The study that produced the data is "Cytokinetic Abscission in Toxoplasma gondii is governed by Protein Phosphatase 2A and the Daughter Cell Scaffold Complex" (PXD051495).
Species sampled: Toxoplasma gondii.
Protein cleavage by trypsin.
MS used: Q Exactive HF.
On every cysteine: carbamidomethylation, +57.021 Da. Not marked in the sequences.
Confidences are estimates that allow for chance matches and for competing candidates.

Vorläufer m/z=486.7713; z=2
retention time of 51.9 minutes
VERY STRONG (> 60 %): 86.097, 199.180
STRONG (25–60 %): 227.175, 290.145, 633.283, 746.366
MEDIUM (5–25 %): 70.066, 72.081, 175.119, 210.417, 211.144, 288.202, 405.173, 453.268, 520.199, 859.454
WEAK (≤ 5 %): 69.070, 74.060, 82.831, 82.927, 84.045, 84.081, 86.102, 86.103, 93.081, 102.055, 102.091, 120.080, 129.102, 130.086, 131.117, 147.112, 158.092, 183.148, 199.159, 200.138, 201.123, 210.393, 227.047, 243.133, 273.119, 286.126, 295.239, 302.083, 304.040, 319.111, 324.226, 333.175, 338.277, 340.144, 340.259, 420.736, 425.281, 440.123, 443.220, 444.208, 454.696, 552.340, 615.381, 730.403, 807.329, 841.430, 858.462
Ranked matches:
  ILLLDDDR	near certain, 99%
Calculated mass: 971.5288 Da
Precursor mass error: -0.7 ppm
Bond coverage: 7 of 7
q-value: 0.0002
Explained peaks: 175.119 y1 | 290.145 y2 | 405.173 y3 | 520.199 y4 | 633.283 y5 | 746.366 y6 | 859.454 y7 | 227.175 b2 | 340.259 b3 | 158.092 y1-NH3 | 273.119 y2-NH3 | 199.180 a2 | 86.097 Imm-L/I